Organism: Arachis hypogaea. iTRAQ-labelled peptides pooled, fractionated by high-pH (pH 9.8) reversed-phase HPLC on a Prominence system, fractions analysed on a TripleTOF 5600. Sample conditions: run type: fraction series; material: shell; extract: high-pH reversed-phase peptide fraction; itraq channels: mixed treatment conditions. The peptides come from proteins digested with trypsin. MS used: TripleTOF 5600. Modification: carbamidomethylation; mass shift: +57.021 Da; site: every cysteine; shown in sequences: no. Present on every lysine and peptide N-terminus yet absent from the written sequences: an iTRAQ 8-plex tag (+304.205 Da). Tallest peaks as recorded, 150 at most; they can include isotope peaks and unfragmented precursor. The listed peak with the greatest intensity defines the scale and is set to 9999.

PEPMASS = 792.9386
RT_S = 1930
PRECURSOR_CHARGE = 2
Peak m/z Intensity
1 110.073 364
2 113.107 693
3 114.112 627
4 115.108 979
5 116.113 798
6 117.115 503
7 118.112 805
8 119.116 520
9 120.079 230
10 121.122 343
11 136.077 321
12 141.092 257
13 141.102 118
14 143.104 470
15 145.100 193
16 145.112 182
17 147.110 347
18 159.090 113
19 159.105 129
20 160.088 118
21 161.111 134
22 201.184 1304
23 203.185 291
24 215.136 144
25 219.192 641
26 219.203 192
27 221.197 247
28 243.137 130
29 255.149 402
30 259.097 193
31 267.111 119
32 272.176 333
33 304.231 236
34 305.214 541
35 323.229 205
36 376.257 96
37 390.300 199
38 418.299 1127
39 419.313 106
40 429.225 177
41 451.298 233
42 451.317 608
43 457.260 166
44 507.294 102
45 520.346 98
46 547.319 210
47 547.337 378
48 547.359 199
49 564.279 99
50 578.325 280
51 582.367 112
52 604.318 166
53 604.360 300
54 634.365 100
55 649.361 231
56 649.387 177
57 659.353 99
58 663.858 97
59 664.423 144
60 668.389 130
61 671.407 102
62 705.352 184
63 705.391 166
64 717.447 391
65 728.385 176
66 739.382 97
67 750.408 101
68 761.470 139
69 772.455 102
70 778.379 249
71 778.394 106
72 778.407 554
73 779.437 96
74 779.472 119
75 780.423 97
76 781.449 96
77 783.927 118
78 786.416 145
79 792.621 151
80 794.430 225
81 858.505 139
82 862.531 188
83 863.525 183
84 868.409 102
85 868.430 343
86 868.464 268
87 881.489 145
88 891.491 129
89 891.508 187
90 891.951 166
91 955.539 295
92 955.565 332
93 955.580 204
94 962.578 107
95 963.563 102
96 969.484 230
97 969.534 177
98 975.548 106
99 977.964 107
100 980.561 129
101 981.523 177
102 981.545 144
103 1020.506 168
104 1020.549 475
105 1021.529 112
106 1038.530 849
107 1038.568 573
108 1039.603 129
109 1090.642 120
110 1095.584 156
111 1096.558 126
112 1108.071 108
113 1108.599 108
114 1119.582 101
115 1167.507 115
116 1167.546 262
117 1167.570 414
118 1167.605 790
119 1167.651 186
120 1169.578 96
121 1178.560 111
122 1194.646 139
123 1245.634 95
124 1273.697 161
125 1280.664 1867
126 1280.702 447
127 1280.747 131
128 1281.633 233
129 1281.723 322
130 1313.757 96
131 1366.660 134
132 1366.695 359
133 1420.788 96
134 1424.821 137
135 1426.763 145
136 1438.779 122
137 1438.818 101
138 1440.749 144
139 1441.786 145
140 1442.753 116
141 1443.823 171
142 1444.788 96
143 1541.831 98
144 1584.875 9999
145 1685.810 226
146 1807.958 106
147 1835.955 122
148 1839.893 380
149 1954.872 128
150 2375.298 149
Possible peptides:
- LEGIYTFGQPR (99%)
PTMs: only the fixed ones
Precursor error: +0.8 ppm
Backbone bonds with an ion: 7 of 10
Precursor neutral mass: 1583.863 Da
Interpreted peaks:
272.18 → y2
457.26 → y4
604.32 → y5
868.43 → y7
981.52 → y8
1038.53 → y9
1167.57 → y10
418.30 → b1
547.34 → b2
604.36 → b3
717.45 → b4
981.55 → b6
255.15 → y2-NH3
1020.51 → y9-H2O
1021.53 → y9-NH3
963.56 → b6-H2O
1167.65 → b8-H2O
390.30 → a1
783.93 → precursor-H2O^2
1584.88 → precursor
136.08 → immonium Y
305.21 → intact tag
113.11 → reporter
114.11 → reporter
115.11 → reporter
116.11 → reporter
117.12 → reporter
118.11 → reporter
119.12 → reporter
121.12 → reporter